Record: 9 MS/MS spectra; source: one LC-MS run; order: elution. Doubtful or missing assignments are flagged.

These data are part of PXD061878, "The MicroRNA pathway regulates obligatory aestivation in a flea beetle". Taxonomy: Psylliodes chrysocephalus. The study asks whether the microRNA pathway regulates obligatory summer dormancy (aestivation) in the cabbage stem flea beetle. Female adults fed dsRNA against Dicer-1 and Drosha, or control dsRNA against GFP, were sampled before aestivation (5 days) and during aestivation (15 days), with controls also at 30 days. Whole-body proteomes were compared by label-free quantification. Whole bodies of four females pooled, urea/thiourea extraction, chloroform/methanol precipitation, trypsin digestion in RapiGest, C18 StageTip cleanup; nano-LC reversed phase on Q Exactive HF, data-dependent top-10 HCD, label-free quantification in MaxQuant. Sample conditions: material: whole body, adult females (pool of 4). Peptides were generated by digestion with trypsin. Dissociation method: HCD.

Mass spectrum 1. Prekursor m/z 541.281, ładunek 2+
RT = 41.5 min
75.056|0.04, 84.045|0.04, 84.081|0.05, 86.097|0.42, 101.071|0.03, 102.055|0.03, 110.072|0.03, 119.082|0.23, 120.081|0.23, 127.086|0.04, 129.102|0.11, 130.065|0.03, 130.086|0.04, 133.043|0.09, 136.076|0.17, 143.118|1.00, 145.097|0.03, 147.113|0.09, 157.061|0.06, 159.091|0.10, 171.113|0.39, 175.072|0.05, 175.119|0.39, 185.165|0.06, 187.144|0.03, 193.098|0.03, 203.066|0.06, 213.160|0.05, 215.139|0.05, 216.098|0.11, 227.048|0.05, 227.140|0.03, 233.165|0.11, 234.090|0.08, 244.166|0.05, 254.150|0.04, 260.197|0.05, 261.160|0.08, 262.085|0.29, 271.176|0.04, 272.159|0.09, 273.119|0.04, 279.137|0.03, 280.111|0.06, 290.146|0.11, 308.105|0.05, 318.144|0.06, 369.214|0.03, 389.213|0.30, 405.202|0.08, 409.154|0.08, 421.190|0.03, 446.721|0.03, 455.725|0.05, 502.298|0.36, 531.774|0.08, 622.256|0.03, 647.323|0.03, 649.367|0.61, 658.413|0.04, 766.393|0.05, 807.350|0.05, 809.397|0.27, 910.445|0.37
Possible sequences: not identified

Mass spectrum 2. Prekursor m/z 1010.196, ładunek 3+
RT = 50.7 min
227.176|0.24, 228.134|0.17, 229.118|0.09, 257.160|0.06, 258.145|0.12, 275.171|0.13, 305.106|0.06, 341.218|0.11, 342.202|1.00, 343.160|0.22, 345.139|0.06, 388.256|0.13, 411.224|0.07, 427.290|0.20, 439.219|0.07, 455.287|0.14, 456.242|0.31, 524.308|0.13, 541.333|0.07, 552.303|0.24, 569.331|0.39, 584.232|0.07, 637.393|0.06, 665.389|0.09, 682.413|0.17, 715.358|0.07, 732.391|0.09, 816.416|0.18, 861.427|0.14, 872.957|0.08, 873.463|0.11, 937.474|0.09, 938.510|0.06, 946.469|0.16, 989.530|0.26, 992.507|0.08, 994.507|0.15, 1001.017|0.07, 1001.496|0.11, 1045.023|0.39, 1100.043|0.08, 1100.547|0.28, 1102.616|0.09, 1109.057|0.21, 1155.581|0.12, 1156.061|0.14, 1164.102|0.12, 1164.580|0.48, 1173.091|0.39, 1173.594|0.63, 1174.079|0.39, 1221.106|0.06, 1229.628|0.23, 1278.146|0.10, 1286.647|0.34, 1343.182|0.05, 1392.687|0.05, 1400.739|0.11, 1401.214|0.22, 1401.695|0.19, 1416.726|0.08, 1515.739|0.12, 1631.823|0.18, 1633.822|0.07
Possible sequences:
  LLDINIQQTNEISQNEAIKENTEIQK via the M+2 peak (prob. 99%)
Mods: none
Calculated monoisotopic mass: 3025.5568 Da
Intensity explained: 78%
Bond coverage: 18 of 25
Order taken from the database: S13-Q14, N15-A17, N21-E23, Q25-K26
Assigned peaks: 227.176 b2; 228.134 internal-IN; 229.118 internal-LD; 257.160 y2-H2O; 258.145 y2-NH3; 275.171 y2; 341.218 internal-INI; 342.202 b3; 343.160 internal-DIN; 345.139 internal-TNE; 388.256 y3; 427.290 a4; 455.287 b4; 456.242 internal-LDIN; 541.333 a5; 552.303 b5-NH3; 569.331 b5; 665.389 b6-NH3; 682.413 b6; 715.358 y6-NH3; 732.391 y6; 816.416 y14++; 861.427 y7; 872.957 y15++; 873.463 y15++ 13C; 937.474 y16++; 989.530 y8; 994.507 y17++; 1045.023 y18++; 1100.043 y19-H2O++; 1100.547 y19-NH3++; 1102.616 y9; 1109.057 y19++; 1164.580 y20-NH3++; 1173.091 y20++; 1173.594 y20++ 13C; 1221.106 y21-NH3++; 1229.628 y21++; 1278.146 y22-NH3++; 1286.647 y22++; 1343.182 y23++; 1416.726 y12; 1631.823 y14

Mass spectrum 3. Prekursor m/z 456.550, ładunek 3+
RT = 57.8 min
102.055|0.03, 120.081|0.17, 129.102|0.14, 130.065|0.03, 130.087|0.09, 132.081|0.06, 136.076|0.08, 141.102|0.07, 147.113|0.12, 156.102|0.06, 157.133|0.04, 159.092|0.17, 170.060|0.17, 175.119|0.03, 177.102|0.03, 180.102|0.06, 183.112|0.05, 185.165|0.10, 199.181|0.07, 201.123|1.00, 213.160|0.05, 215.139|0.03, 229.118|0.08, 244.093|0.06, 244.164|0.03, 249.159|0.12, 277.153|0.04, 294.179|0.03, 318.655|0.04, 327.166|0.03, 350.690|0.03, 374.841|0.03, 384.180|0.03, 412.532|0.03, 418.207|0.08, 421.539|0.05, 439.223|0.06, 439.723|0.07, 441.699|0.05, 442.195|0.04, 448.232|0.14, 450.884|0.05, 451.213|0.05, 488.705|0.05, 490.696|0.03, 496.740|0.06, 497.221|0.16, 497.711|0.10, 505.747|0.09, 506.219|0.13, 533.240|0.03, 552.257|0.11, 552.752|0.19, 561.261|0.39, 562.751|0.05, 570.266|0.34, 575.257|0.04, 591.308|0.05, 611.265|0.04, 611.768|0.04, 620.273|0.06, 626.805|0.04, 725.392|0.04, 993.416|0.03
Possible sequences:
  DIEDLELNLQK, carrying a calcium ion in place of two protons (+37.947 Da) at an undetermined site (prob. 90%)
Assigned peaks: 102.055 imm(E); 129.102 y1-H2O; 130.087 y1-NH3; 147.113 y1; 201.123 a2; 229.118 b2; 418.207 y10+++; 439.223 y7-H2O++; 439.723 y7-NH3++; 448.232 y7++; 496.740 y8-H2O++; 505.747 y8++; 561.261 y9-H2O++; 570.266 y9++; 626.805 y10++

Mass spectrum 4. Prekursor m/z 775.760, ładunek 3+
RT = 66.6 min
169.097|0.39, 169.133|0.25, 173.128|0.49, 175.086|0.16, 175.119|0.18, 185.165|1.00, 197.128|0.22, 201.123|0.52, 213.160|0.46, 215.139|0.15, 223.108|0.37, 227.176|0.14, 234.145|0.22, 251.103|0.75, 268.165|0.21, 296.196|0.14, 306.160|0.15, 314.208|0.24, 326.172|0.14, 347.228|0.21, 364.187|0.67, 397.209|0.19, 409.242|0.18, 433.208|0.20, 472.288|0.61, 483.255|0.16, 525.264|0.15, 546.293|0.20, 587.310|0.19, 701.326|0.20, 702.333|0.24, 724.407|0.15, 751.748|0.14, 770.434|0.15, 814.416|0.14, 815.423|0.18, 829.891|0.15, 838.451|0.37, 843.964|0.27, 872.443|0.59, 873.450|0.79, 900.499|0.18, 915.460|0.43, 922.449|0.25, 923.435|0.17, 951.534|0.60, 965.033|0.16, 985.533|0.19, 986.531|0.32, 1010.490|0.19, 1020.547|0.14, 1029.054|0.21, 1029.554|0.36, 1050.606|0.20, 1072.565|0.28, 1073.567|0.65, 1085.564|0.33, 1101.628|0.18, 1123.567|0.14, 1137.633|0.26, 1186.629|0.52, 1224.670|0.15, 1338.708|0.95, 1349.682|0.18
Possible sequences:
  APVEQIFSTIHTQIANQVLSK via the M+1 peak (prob. 99%)
Mods: none
Calculated monoisotopic mass: 2323.2536 Da
Intensity explained: 23%
Bond coverage: 11 of 20
Order taken from the database: T9-H11, T12-V18, S20-K21
Assigned peaks: 169.097 b2; 215.139 y4-NH3++; 234.145 y2; 268.165 b3; 347.228 y3; 397.209 b4; 525.264 b5; 751.748 y20+++; 770.434 y14++; 843.964 y15++; 872.443 b8; 873.450 b8 13C; 900.499 y16++; 1020.547 y18-NH3++; 1029.054 y18++; 1029.554 y18++ 13C; 1101.628 y10

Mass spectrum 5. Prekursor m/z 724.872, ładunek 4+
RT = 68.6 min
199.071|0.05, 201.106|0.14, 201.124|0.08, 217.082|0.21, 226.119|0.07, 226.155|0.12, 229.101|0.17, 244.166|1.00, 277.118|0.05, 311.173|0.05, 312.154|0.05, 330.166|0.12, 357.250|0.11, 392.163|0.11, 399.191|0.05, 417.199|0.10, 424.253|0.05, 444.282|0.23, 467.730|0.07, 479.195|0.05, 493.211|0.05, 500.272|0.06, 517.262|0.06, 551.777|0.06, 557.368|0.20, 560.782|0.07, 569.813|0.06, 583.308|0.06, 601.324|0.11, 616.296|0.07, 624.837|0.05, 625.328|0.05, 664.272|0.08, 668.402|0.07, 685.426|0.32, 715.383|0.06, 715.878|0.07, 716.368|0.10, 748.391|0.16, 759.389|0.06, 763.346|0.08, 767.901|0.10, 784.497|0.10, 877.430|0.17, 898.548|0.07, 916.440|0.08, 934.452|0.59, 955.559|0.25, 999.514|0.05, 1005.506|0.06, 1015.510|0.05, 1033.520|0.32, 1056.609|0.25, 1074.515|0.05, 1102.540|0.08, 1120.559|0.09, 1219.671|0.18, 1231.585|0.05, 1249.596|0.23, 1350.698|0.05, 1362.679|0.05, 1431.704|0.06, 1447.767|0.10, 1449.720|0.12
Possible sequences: unidentified

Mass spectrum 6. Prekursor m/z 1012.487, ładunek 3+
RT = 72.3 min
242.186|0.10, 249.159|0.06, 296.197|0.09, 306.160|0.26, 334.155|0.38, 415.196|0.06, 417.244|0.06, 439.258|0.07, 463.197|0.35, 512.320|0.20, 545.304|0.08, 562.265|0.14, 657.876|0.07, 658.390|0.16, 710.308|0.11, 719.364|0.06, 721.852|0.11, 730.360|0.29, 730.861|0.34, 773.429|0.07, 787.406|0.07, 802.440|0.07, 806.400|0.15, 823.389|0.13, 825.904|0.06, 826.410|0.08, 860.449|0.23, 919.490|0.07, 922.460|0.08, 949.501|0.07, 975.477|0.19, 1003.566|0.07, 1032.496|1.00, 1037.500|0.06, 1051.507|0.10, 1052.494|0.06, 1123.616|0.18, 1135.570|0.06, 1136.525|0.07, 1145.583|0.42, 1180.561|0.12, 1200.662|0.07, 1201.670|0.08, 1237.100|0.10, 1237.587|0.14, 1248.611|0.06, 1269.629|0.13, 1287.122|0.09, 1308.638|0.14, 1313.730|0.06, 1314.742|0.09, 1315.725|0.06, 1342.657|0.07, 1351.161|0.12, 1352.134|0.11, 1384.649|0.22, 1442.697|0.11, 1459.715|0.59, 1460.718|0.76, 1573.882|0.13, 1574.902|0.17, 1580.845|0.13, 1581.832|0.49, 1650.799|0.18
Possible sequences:
  FWEVISAEHGIDPSGTYIGDSDLQLER via the M+1 peak (prob. 99%)
Mods: none
Calculated monoisotopic mass: 3033.4356 Da
Intensity explained: 43%
Bond coverage: 14 of 26
Order taken from the database: F1-W2, S6-I11, P13-T16, S21-D22, L25-R27
Assigned peaks: 306.160 a2; 334.155 b2; 415.196 internal-WEV; 417.244 y3; 463.197 b3; 545.304 y4; 562.265 b4; 658.390 y5; 825.904 y15++; 826.410 y15++ 13C; 860.449 y7; 975.477 y8; 1032.496 y9; 1145.583 y10; 1180.561 y22++; 1237.100 y23++; 1269.629 b11; 1308.638 y11; 1351.161 y25++; 1384.649 b12; 1650.799 y15

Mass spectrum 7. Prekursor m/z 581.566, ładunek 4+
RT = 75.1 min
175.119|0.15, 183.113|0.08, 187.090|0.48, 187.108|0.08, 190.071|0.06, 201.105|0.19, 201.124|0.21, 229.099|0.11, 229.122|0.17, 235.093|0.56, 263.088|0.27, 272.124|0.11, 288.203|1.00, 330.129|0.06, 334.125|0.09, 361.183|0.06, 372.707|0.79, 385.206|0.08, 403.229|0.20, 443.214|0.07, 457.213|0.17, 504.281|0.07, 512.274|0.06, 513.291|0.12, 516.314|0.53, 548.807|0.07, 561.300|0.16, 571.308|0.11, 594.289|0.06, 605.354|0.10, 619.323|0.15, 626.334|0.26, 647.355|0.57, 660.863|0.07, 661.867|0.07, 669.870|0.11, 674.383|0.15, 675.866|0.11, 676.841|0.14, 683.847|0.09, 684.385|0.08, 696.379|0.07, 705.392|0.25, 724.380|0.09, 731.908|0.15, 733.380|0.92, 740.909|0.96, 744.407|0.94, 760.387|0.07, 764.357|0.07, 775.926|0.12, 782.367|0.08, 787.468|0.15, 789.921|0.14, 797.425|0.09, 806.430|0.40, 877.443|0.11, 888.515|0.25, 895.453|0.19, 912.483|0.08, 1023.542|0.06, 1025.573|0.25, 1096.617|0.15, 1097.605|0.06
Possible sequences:
  IDIDHSTIKLDVDIPMLDLR via the M+1 peak (prob. 99%)
Mods: none
Calculated monoisotopic mass: 2321.2301 Da
Intensity explained: 54%
Bond coverage: 13 of 19
Order taken from the database: I1-H5, S6-T7, L10-D11
Assigned peaks: 175.119 y1; 201.105 internal-PM-CO; 201.124 a2; 229.099 internal-PM; 288.203 y2; 330.129 internal-DVD; 372.707 y6++; 403.229 y3; 443.214 internal-LDVD; 457.213 internal-DIPM; 512.274 b9++; 516.314 y4; 594.289 b5; 626.334 b11++; 647.355 y5; 675.866 b12++; 705.392 y12-H2O++; 724.380 b13-H2O++; 733.380 b13++; 744.407 y6; 764.357 b7-H2O; 782.367 b7; 789.921 b14++; 877.443 b8-H2O; 895.453 b8; 1023.542 b9

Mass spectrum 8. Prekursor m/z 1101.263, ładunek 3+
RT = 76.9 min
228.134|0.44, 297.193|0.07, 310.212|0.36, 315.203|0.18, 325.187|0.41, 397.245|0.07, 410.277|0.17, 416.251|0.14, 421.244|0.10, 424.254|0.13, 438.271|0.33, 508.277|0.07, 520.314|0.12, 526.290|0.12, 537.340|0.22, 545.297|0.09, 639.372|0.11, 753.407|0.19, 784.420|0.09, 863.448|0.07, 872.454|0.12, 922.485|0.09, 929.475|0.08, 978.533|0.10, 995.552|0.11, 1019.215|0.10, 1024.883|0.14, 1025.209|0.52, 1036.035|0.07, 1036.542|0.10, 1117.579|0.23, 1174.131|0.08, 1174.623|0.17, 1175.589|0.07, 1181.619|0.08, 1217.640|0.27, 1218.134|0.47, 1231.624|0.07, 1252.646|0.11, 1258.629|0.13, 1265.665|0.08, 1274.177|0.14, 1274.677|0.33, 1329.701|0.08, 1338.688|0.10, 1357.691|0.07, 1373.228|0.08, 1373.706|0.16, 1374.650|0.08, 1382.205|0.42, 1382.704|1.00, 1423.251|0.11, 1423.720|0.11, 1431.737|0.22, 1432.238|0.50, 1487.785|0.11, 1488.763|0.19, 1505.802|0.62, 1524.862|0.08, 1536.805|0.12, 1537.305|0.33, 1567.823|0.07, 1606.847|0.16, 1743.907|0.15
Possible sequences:
  INPLVSELSLYDLVHTPGVAADLSHIETPAK via the M+2 peak (prob. 99%)
Mods: none
Calculated monoisotopic mass: 3298.7449 Da
Intensity explained: 90%
Bond coverage: 20 of 30
Order taken from the database: I1-N2, L13-V14, P17-V19, A21-D22, L23-I26, P29-K31
Assigned peaks: 228.134 b2; 297.193 a3; 310.212 internal-PLV; 315.203 y3; 325.187 b3; 397.245 internal-PLVS; 410.277 a4; 416.251 y4; 421.244 b4-NH3; 424.254 internal-NPLV; 438.271 b4; 520.314 b5-NH3; 526.290 internal-PLVSE; 537.340 b5; 545.297 y5; 639.372 internal-PLVSEL; 753.407 b7; 863.448 y17-H2O++; 872.454 y17++; 978.533 y19++; 995.552 y9; 1024.883 y29+++; 1025.209 y29+++ 13C; 1036.035 y20++; 1036.542 y20++ 13C; 1117.579 y21++; 1174.131 y22++; 1174.623 y22++ 13C; 1181.619 y11; 1217.640 y23++; 1218.134 y23++ 13C; 1252.646 y12; 1265.665 y24-NH3++; 1274.177 y24++; 1274.677 y24++ 13C; 1329.701 y25-H2O++; 1338.688 y25++; 1373.706 y26-NH3++; 1382.205 y26++; 1382.704 y26++ 13C; 1423.251 y27-NH3++; 1431.737 y27++; 1432.238 y27++ 13C; 1487.785 y15-H2O; 1488.763 y15-NH3; 1505.802 y15; 1536.805 y29++; 1537.305 y29++ 13C; 1606.847 y16; 1743.907 y17

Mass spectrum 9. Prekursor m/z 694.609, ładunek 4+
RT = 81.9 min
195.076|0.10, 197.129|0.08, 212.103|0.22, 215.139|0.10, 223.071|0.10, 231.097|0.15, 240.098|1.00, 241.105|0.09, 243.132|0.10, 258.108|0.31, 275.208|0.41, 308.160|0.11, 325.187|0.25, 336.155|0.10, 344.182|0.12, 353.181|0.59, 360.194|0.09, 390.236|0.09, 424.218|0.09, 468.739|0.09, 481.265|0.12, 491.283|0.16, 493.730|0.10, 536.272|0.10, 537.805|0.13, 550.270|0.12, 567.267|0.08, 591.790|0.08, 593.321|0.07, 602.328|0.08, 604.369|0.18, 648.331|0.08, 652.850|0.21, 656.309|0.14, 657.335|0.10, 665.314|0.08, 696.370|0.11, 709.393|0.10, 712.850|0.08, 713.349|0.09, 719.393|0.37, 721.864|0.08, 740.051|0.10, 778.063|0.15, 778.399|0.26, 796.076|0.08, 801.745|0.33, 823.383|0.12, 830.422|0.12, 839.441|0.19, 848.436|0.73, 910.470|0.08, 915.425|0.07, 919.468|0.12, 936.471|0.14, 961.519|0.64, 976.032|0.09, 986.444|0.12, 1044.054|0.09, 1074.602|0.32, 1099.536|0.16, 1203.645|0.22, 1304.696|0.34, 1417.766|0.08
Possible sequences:
  EQLANMHIQQYLTELLEDLTDKK via the M+2 peak (prob. 98%)
Mods: none
Calculated monoisotopic mass: 2772.4004 Da
Intensity explained: 72%
Bond coverage: 16 of 22
Order taken from the database: E1-Q2, H7-Y11
Assigned peaks: 197.129 internal-LT-H2O; 215.139 internal-LT; 231.097 internal-TE; 240.098 b2-H2O; 243.132 internal-EL; 258.108 b2; 275.208 y2; 344.182 internal-LTE; 353.181 b3-H2O; 390.236 y3; 424.218 b4-H2O; 481.265 y8++; 491.283 y4; 537.805 y9++; 593.321 y10-H2O++; 602.328 y10++; 604.369 y5; 652.850 y11++; 696.370 y17+++; 709.393 y12++; 719.393 y6; 740.051 y18+++; 778.063 y19+++; 778.399 y19+++ 13C; 801.745 y20+++; 830.422 y7-H2O; 839.441 y21+++; 848.436 y7; 910.470 y15-NH3++; 961.519 y8; 1044.054 y17++; 1074.602 y9; 1203.645 y10; 1304.696 y11; 1417.766 y12